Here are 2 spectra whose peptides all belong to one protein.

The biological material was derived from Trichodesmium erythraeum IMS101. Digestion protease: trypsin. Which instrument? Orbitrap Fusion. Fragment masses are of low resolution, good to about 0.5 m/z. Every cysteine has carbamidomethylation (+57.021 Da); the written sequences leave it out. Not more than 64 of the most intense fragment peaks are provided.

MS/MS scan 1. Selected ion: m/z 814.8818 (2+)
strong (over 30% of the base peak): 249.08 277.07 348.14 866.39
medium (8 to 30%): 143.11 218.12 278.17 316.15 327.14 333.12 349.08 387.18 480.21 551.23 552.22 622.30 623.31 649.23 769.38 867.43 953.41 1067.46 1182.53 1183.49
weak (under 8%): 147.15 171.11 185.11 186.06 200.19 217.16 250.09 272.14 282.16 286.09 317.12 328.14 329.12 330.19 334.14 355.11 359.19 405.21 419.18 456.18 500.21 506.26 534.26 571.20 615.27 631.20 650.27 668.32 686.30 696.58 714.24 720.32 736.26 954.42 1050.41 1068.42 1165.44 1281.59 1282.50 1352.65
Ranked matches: {"FEAVDNSPFAAFDAK": "firm"}
Fragment assignments: y1 = 147.15, y2-H2O = 200.19, y2 = 218.12, a2 = 249.08, b2 = 277.07, y3-NH3 = 316.15, y3 = 333.12, b3 = 348.14, a4 = 419.18, y4 = 480.21, y5 = 551.23, y5 13C = 552.22, y6 = 622.30, y7 = 769.38, y8 = 866.39, y8 13C = 867.43, y9 = 953.41, y9 13C = 954.42, y10 = 1067.46, y10 13C = 1068.42, y11-NH3 = 1165.44, y11 = 1182.53, y11 13C = 1183.49, y12 = 1281.59, y13 = 1352.65

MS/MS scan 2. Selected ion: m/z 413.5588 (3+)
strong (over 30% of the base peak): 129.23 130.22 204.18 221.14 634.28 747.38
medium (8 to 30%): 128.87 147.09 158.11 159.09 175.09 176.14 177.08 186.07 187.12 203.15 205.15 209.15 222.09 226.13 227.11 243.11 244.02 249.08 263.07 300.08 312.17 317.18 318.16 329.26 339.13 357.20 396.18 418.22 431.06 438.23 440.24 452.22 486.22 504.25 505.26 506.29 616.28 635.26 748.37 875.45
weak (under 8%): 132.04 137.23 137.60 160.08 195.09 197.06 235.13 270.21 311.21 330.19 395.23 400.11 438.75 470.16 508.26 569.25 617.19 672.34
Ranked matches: {"TFDKLESTLGK": "firm"}
Fragment assignments: y1 = 147.09, y3++ = 159.09, y2-H2O = 186.07, y2 = 204.18, a2 = 221.14, b2 = 249.08, y3 = 317.18, y4 = 418.22, y8++ = 438.23, y5 = 505.26, y10++ = 569.25, y6 = 634.28, y6 13C = 635.26, y7 = 747.38, y7 13C = 748.37, y8 = 875.45

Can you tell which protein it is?
Hemolysin-type calcium-binding region (Tery_1450, Q115T4).

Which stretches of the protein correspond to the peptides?
FEAVDNSPFAAFDAK (353-367), TFDKLESTLGK (839-849).

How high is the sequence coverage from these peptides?
26 of 917 residues covered (3%).